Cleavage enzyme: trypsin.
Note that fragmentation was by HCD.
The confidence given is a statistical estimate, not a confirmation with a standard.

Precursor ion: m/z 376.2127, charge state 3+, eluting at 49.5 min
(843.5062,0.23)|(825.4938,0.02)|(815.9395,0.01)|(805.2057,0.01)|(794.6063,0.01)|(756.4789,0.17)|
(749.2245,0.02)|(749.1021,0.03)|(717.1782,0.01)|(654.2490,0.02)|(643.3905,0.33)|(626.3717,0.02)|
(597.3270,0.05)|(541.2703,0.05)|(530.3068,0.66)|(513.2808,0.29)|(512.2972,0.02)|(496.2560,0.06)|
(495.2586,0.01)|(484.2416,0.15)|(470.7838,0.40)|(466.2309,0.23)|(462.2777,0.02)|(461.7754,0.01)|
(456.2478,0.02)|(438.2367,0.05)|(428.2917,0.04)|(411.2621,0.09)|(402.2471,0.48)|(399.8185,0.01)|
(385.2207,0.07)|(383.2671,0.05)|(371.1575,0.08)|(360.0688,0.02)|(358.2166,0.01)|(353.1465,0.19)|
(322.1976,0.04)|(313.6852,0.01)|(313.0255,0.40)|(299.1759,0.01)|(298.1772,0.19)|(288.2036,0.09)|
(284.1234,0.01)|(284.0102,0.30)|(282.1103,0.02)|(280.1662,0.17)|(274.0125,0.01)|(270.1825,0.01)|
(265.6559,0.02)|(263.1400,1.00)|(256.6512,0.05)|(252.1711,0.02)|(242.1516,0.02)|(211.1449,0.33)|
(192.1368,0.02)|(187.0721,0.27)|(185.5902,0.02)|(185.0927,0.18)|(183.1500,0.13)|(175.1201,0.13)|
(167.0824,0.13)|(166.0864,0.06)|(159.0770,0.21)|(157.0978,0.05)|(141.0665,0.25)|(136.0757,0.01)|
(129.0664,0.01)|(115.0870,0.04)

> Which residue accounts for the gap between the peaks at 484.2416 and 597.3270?
The distance between the peaks is 113.0854, which fits the residue mass of leucine or isoleucine (L/I), 113.0841.

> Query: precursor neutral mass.
By the relation M = (m/z − 1.00728) × 3, M is 1125.616 Da.

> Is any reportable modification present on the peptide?
No modification to report.

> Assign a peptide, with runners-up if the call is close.
1. ADPSILQNLR, probability 0.99

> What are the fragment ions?
y4: 530.3068
y3: 402.2471
y8++: 470.7838
y5: 643.3905
y4-NH3: 513.2808
b2: 187.0721
y7: 843.5062
b5-H2O: 466.2309
a2: 159.0770
int PSI: 298.1772
b4-H2O: 353.1465
int PS: 185.0927
int PSI-H2O: 280.1662
y6: 756.4789
b5: 484.2416
y1: 175.1201
int PS-H2O: 167.0824
int PSIL: 411.2621
y2: 288.2036
b4: 371.1575
y3-NH3: 385.2207
int PS-CO: 157.0978
b6: 597.3270
y5++: 322.1976
a5: 456.2478
y7-H2O: 825.4938
y4-H2O: 512.2972
y4++: 265.6559
int LQ: 242.1516
y8-H2O++ 13C: 462.2777
b3: 284.1234
y8-H2O++: 461.7754
y5-NH3++: 313.6852

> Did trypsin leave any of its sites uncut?
Zero missed sites.

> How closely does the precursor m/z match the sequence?
The error is +1.8 ppm relative to the theoretical m/z of 376.2120.

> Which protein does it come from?
Coiled-coil domain-containing protein 93 (CCDC93, Q567U6), residues 378 to 387.

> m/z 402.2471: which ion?
The identity of the m/z 402.2471 peak is y3: the last 3 residues (NLR), charge 1+.